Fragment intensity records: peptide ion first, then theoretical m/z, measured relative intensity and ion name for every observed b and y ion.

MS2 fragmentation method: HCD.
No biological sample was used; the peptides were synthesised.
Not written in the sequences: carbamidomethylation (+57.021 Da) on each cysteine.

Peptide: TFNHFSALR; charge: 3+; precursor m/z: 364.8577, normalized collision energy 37
```text
	m/z = 175.119; I = 66; ion = y1
	m/z = 249.123; I = 2; ion = b2
	m/z = 288.203; I = 10; ion = y2
	m/z = 324.150; I = 3; ion = b5++
	m/z = 359.240; I = 17; ion = y3
	m/z = 365.703; I = 14; ion = y6++
	m/z = 422.725; I = 2; ion = y7++
	m/z = 446.272; I = 89; ion = y4
	m/z = 593.341; I = 100; ion = y5
	m/z = 730.399; I = 13; ion = y6
	m/z = 844.442; I = 2; ion = y7
```

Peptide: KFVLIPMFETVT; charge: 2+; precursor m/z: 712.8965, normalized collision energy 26
```text
	m/z = 120.066; I = 4; ion = y1
	m/z = 219.134; I = 9; ion = y2
	m/z = 276.171; I = 2; ion = b2
	m/z = 320.182; I = 2; ion = y3
	m/z = 375.239; I = 5; ion = b3
	m/z = 488.323; I = 14; ion = b4
	m/z = 488.788; I = 2; ion = b8++
	m/z = 553.309; I = 6; ion = b9++
	m/z = 596.293; I = 1; ion = y5
	m/z = 601.407; I = 100; ion = b5
	m/z = 603.833; I = 15; ion = b10++
	m/z = 653.367; I = 2; ion = b11++
	m/z = 824.386; I = 34; ion = y7
	m/z = 829.500; I = 10; ion = b7
	m/z = 937.470; I = 2; ion = y8
	m/z = 976.569; I = 8; ion = b8
	m/z = 1105.611; I = 12; ion = b9
	m/z = 1206.659; I = 20; ion = b10
	m/z = 1305.728; I = 2; ion = b11
```

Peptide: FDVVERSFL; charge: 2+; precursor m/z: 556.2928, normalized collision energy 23
```text
	m/z = 132.102; I = 26; ion = y1
	m/z = 263.103; I = 61; ion = b2
	m/z = 279.170; I = 11; ion = y2
	m/z = 326.177; I = 7; ion = y5++
	m/z = 362.171; I = 48; ion = b3
	m/z = 425.245; I = 33; ion = y7++
	m/z = 461.239; I = 8; ion = b4
	m/z = 490.745; I = 16; ion = b8++
	m/z = 522.303; I = 11; ion = y4
	m/z = 651.346; I = 53; ion = y5
	m/z = 750.414; I = 100; ion = y6
	m/z = 833.415; I = 10; ion = b7
	m/z = 849.483; I = 66; ion = y7
	m/z = 964.510; I = 24; ion = y8
	m/z = 980.484; I = 22; ion = b8
```

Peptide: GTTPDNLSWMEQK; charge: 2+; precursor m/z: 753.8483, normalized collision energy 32
```text
	m/z = 147.113; I = 21; ion = y1
	m/z = 159.076; I = 10; ion = b2
	m/z = 275.171; I = 33; ion = y2
	m/z = 404.214; I = 21; ion = y3
	m/z = 535.254; I = 48; ion = y4
	m/z = 624.290; I = 75; ion = y10++
	m/z = 674.814; I = 16; ion = y11++
	m/z = 699.331; I = 3; ion = b7
	m/z = 721.334; I = 40; ion = y5
	m/z = 808.366; I = 100; ion = y6
	m/z = 921.450; I = 26; ion = y7
	m/z = 1035.493; I = 38; ion = y8
	m/z = 1150.520; I = 34; ion = y9
	m/z = 1247.573; I = 76; ion = y10
	m/z = 1348.620; I = 4; ion = y11
```

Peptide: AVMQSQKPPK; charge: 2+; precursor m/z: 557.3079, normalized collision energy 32
```text
	m/z = 147.113; I = 5; ion = y1
	m/z = 171.113; I = 43; ion = b2
	m/z = 244.166; I = 20; ion = y2
	m/z = 302.153; I = 9; ion = b3
	m/z = 341.218; I = 100; ion = y3
	m/z = 406.735; I = 12; ion = y7++
	m/z = 430.212; I = 4; ion = b4
	m/z = 469.313; I = 12; ion = y4
	m/z = 472.255; I = 81; ion = y8++
	m/z = 517.244; I = 4; ion = b5
	m/z = 521.789; I = 17; ion = y9++
	m/z = 597.372; I = 7; ion = y5
	m/z = 645.302; I = 4; ion = b6
	m/z = 684.404; I = 52; ion = y6
	m/z = 773.397; I = 3; ion = b7
	m/z = 812.462; I = 38; ion = y7
	m/z = 870.450; I = 6; ion = b8
	m/z = 943.503; I = 55; ion = y8
```

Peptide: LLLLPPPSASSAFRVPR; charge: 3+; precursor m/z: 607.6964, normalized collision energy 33
```text
	m/z = 175.119; I = 2; ion = y1
	m/z = 227.175; I = 39; ion = b2
	m/z = 272.172; I = 2; ion = y2
	m/z = 340.259; I = 20; ion = b3
	m/z = 539.294; I = 2; ion = y10++
	m/z = 587.820; I = 15; ion = y11++
	m/z = 636.346; I = 36; ion = y12++
	m/z = 684.873; I = 100; ion = y13++
	m/z = 741.415; I = 12; ion = y14++
	m/z = 797.957; I = 8; ion = y15++
	m/z = 1174.633; I = 4; ion = y11
	m/z = 1271.686; I = 2; ion = y12
```

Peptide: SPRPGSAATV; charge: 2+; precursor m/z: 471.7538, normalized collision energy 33
```text
	m/z = 118.086; I = 23; ion = y1
	m/z = 219.134; I = 46; ion = y2
	m/z = 291.653; I = 3; ion = b6++
	m/z = 327.172; I = 8; ion = b7++
	m/z = 341.193; I = 11; ion = b3
	m/z = 362.690; I = 11; ion = b8++
	m/z = 413.214; I = 12; ion = b9++
	m/z = 495.267; I = 2; ion = b5
	m/z = 582.299; I = 11; ion = b6
	m/z = 602.314; I = 1; ion = y7
	m/z = 653.337; I = 61; ion = b7
	m/z = 724.374; I = 100; ion = b8
	m/z = 825.421; I = 27; ion = b9
```

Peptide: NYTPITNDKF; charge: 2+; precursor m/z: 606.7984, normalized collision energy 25
```text
	m/z = 166.086; I = 23; ion = y1
	m/z = 278.114; I = 46; ion = b2
	m/z = 379.161; I = 23; ion = b3
	m/z = 417.721; I = 8; ion = y7++
	m/z = 524.259; I = 15; ion = b9++
	m/z = 834.436; I = 100; ion = y7
	m/z = 935.483; I = 38; ion = y8
	m/z = 1047.510; I = 8; ion = b9
```

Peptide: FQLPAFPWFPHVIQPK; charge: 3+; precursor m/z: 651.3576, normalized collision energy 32
```text
	m/z = 147.113; I = 5; ion = y1
	m/z = 244.166; I = 22; ion = y2
	m/z = 276.134; I = 100; ion = b2
	m/z = 372.224; I = 3; ion = y3
	m/z = 389.218; I = 12; ion = b3
	m/z = 409.748; I = 6; ion = y7++
	m/z = 483.282; I = 2; ion = y8++
	m/z = 485.308; I = 7; ion = y4
	m/z = 576.322; I = 1; ion = y9++
	m/z = 584.377; I = 5; ion = y5
	m/z = 624.848; I = 47; ion = y10++
	m/z = 698.382; I = 25; ion = y11++
	m/z = 721.436; I = 1; ion = y6
	m/z = 733.901; I = 2; ion = y12++
	m/z = 782.427; I = 26; ion = y13++
	m/z = 818.488; I = 49; ion = y7
	m/z = 838.969; I = 6; ion = y14++
	m/z = 965.557; I = 18; ion = y8
	m/z = 1151.636; I = 10; ion = y9
	m/z = 1248.689; I = 54; ion = y10
	m/z = 1395.757; I = 2; ion = y11
	m/z = 1466.794; I = 2; ion = y12
```

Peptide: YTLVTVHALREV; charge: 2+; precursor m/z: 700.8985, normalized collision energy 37
```text
	m/z = 118.086; I = 4; ion = y1
	m/z = 265.118; I = 34; ion = b2
	m/z = 362.709; I = 29; ion = y6++
	m/z = 378.202; I = 9; ion = b3
	m/z = 403.230; I = 7; ion = y3
	m/z = 412.243; I = 8; ion = y7++
	m/z = 462.767; I = 9; ion = y8++
	m/z = 512.301; I = 6; ion = y9++
	m/z = 516.314; I = 13; ion = y4
	m/z = 587.351; I = 39; ion = y5
	m/z = 619.367; I = 3; ion = y11++
	m/z = 724.410; I = 74; ion = y6
	m/z = 823.478; I = 34; ion = y7
	m/z = 924.526; I = 100; ion = y8
	m/z = 1023.595; I = 39; ion = y9
	m/z = 1136.679; I = 27; ion = y10
	m/z = 1237.726; I = 6; ion = y11
```